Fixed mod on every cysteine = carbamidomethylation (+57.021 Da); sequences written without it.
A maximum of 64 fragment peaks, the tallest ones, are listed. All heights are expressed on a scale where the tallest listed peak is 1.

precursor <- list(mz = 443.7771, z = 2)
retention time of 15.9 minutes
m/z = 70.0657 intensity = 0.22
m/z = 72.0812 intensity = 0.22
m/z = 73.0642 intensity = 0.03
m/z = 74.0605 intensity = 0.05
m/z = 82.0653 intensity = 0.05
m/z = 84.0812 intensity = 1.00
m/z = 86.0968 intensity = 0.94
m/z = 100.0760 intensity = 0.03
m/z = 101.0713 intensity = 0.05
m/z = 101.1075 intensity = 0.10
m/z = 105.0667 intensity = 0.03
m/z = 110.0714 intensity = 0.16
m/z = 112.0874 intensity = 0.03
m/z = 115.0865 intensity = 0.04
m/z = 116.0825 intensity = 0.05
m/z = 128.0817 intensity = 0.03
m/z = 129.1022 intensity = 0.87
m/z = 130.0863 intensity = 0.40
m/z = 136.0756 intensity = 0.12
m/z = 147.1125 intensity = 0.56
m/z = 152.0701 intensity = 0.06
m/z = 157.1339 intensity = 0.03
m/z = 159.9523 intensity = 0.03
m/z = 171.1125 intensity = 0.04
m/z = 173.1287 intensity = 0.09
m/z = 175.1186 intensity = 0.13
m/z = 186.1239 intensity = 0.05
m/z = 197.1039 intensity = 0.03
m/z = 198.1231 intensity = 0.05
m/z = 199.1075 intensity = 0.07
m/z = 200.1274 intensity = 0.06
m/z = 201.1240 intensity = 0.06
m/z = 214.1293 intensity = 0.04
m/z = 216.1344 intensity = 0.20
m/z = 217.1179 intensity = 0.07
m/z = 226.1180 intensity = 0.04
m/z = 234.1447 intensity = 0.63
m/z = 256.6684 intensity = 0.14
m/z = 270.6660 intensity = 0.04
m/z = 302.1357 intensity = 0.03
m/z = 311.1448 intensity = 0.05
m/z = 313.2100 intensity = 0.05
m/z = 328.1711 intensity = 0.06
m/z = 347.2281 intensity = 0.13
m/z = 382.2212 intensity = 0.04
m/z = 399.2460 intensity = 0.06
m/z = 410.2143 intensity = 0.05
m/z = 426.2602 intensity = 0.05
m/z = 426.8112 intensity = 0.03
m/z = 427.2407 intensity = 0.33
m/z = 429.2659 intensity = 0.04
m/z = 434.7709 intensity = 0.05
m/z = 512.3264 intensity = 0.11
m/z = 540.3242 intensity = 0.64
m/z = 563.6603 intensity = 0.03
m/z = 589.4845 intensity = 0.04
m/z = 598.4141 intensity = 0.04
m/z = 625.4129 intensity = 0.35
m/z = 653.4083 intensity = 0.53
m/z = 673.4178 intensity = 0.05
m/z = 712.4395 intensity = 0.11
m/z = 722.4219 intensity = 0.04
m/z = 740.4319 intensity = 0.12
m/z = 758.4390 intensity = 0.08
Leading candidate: GRNVLLSK
Estimated confidence: high
Also possible: -
Mods: none; Calculated monoisotopic mass: 885.5396 Da; Mass error: +0.1 ppm; Matched intensity: 77%; Backbone bonds with an ion: 6 of 7; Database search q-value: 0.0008; Source protein: Chaperonin GroEL (groL, E6MF26); Position in protein: 34-41; Taxon: Pseudoramibacter alactolyticus; Precursor neutral mass: 885.540 Da; Order not fixed by the main ion series: G1-R2
Matched peaks:
ion	m/z
V immonium	72.0812
K-NH3 immonium	84.0812
L/I immonium	86.0968
K immonium	101.1075
R-NH3 immonium	112.0874
y1-H2O	129.1022
y1-NH3	130.0863
y1	147.1125
int(LS-CO)	173.1287
b2-NH3	197.1039
int(LS)	201.1240
b2	214.1293
y2-H2O	216.1344
y2-NH3	217.1179
y2	234.1447
b5++	270.6660
b3-NH3	311.1448
b3	328.1711
y3	347.2281
a4	399.2460
b4-NH3	410.2143
b4	427.2407
precursor-H2O++	434.7709
a5	512.3264
b5	540.3242
a6	625.4129
b6	653.4083
y6	673.4178

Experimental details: Species in the dataset: Anaerostipes caccae and Pseudoramibacter alactolyticus. Experimental condition: material: cells; time: mid-exponential phase. The sample was digested using trypsin. Acquisition details: instrument Q Exactive, fragmentation HCD.